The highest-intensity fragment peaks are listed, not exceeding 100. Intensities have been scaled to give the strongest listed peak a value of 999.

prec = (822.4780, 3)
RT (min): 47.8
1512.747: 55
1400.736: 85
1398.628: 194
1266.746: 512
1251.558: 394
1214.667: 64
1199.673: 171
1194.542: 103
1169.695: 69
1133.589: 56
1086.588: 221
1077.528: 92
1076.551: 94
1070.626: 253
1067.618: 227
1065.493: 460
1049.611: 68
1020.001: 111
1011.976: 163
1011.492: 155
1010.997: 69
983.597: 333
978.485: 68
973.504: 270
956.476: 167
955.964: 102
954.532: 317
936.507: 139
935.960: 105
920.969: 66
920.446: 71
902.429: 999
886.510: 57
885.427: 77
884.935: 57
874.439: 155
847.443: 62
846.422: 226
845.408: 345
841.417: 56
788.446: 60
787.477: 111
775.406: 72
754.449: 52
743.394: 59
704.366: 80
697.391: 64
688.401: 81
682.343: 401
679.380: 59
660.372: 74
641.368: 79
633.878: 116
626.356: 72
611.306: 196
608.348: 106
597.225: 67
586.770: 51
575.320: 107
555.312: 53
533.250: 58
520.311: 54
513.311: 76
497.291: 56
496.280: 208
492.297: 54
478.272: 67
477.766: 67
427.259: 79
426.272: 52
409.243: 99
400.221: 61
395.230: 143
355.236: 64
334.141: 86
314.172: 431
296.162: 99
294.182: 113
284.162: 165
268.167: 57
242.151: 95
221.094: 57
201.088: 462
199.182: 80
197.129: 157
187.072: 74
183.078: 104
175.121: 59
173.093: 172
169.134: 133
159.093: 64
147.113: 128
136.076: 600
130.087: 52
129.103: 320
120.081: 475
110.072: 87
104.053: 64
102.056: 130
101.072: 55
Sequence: SLGKLDEMVLLPVSPVVLSAELR
Match probability: 0.99
Close rivals: none
PTMs: none
Formula: C111H193N27O33S
Monoisotopic mass: 2464.3975 Da
Mass error: +6.0 ppm
Share of listed intensity explained: 20%
Source protein: Transcription-repair-coupling factor (mfd, Q72AT7)
Location: 214-236
Protein's organism: Nitratidesulfovibrio vulgaris
Stretches of unproven order: S1-E7, P15-V16, S19-L22
Marked peaks:
102.056  immonium E
104.053  immonium M
175.121  y1
400.221  y3-17
492.297  y9(2+)
575.320  y5
633.878  y12(2+)
688.401  y6
743.394  b7
787.477  y7
874.439  b8
956.476  b9-17
973.504  b9
983.597  y9
1070.626  y10
1086.588  b10
1169.695  y11
1199.673  b11
1266.746  y12
Apparently also in the isolation window: EALLQAAKELFGEYGYADTTFK, 3+, precursor 822.42. Ions: y1 147.113, b2 201.088, y2 294.182, b3 314.172, y3 395.230, b4 427.259, y4 496.280, b5 555.312, y5 611.306, b6 626.356, y6 682.343, b7 697.391, y7 845.408, y8 902.429, b9 954.532, y9 1065.493, b10 1067.618, y10 1194.542, y11 1251.558, y12 1398.628

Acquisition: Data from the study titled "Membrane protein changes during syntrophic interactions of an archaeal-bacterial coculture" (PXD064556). The study covers Nitratidesulfovibrio vulgaris str. Hildenborough and Methanococcus maripaludis S2. Protease used: trypsin. Mass spectrometer Orbitrap Exploris 480, fragmentation HCD.